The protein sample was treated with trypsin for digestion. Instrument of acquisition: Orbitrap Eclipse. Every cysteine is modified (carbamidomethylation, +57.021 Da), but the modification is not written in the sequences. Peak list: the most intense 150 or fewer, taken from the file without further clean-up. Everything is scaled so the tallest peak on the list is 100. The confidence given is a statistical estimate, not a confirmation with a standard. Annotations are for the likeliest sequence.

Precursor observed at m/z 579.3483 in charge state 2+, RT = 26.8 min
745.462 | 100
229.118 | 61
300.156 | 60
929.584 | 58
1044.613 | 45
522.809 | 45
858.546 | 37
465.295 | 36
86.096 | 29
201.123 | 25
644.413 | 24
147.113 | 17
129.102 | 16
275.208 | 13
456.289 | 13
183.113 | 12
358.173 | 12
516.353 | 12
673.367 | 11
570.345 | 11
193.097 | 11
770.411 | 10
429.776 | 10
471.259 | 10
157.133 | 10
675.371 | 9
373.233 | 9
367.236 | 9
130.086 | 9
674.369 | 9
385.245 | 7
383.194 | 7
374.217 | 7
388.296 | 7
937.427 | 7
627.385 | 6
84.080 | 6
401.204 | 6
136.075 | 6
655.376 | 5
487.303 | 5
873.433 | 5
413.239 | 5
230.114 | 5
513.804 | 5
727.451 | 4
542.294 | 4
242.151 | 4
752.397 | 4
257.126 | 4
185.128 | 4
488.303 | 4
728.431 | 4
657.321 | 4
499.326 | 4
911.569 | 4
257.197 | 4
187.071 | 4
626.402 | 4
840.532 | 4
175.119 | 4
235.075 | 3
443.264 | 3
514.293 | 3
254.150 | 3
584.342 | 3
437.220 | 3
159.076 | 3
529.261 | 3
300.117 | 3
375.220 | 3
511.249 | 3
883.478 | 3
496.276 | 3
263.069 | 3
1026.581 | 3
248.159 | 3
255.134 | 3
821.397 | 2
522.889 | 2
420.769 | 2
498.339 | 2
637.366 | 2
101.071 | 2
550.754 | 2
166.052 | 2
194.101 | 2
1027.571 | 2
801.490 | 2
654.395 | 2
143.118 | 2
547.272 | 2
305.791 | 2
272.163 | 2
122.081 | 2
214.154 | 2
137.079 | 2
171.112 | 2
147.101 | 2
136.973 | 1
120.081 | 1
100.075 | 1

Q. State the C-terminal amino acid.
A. Lysine [K].

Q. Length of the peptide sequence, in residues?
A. It contains 10 residues.

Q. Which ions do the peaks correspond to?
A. 147.113 y_1 +K, 275.208 y_2 +K, 388.296 y_3 +I, 516.353 y_4 +Q, 644.413 y_5 +Q, 745.462 y_6 +T, 373.233 y_6²⁺, 858.546 y_7 +L, 429.776 y_7²⁺, 929.584 y_8 +A, 465.295 y_8²⁺, 1044.613 y_9 +D, 522.809 y_9²⁺, 229.118 b_2 +ID, 300.156 b_3 +A, 413.239 b_4 +L, 514.293 b_5 +T, 770.411 b_7 +QQ, 129.102 y_1-H2O, 130.086 y_1-NH3, 257.197 y_2-H2O, 498.339 y_4-H2O, 499.326 y_4-NH3, 627.385 y_5-NH3, 727.451 y_6-H2O, 728.431 y_6-NH3, 840.532 y_7-H2O, 420.769 y_7-H2O²⁺, 911.569 y_8-H2O, 456.289 y_8-H2O²⁺, 1027.571 y_9-NH3, 513.804 y_9-H2O²⁺, 496.276 b_5-H2O, 752.397 b_7-H2O, 201.123 a_2, 272.163 a_3, 385.245 a_4, 570.345 p-H2O²⁺, 157.133 internal-AL-CO, 159.076 internal-DA-CO, 185.128 internal-AL, 187.071 internal-DA, 214.154 internal-QI-CO, 230.114 internal-TQ, 242.151 internal-QI, 257.126 internal-QQ, 358.173 internal-TQQ, 401.204 internal-DALT, 471.259 internal-LTQQ, 84.080 K-NH3 immonium, 86.096 L/I immonium, 101.071 Q immonium

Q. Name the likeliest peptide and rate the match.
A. IDALTQQIKK
Confidence: almost certain

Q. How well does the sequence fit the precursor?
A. Referenced to the computed m/z of 579.3481, the error is +0.4 ppm.

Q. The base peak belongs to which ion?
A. m/z 745.462 is identified as y_6, representing the last 6 residues (TQQIKK), charge 1+.